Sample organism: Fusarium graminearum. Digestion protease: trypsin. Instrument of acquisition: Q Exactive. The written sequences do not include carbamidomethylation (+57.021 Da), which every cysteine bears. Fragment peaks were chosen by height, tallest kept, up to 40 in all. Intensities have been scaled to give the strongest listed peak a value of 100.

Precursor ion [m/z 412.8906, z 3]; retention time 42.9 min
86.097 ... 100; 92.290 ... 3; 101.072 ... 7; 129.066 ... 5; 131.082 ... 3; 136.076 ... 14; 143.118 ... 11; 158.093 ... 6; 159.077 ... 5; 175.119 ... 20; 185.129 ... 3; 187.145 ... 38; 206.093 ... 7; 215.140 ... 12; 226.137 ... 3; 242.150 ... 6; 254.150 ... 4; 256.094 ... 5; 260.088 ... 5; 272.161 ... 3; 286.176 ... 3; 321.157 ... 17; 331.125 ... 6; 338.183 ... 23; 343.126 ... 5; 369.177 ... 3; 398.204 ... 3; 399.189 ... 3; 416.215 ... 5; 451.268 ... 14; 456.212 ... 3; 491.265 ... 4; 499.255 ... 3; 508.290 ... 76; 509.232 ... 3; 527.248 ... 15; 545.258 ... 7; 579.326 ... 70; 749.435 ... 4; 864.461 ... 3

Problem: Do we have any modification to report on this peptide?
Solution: No, nothing to report.

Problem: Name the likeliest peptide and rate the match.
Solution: TLASDGIAGLYR [0.99]

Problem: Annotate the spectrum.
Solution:
* 86.10 = Imm-L/I
* 508.29 = y4
* 579.33 = y5
* 187.15 = a2
* 338.18 = y2
* 175.12 = y1
* 321.16 = y2-NH3
* 527.25 = b6-H2O
* 451.27 = y3
* 136.08 = Imm-Y
* 215.14 = b2
* 101.07 = internal-AG-CO
* 545.26 = b6
* 331.13 = internal-ASDG
* 242.15 = internal-GIA
* 158.09 = y1-NH3
* 129.07 = internal-AG
* 159.08 = internal-AS
* 260.09 = internal-SDG
* 491.27 = y4-NH3
* 749.44 = y7
* 254.15 = internal-LAS-H2O
* 185.13 = internal-LA
* 864.46 = y8
* 272.16 = internal-LAS
* 286.18 = b3
* 226.14 = y3++
* 131.08 = internal-AS-CO

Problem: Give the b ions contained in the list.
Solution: b2, b3 and b6.

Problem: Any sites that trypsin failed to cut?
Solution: It has none.